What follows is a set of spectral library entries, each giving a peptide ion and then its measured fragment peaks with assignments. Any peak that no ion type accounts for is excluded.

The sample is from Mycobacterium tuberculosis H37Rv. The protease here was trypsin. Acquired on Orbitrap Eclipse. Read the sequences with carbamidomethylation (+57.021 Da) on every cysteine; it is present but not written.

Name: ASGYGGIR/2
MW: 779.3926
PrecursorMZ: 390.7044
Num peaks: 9
131.08 3 a2
136.08 100 imm Y
158.09 7 y1-NH3
175.12 32 y1
345.23 3 y3
402.25 16 y4
565.31 8 y5
622.33 13 y6
709.36 5 y7
Probability correct: 99%

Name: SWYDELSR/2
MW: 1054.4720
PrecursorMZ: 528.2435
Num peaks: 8
136.08 11 imm Y
175.12 18 y1
246.12 46 a2
274.12 24 b2
375.24 7 y3
504.28 18 y4
619.31 28 y5
782.37 100 y6
Probability correct: 99%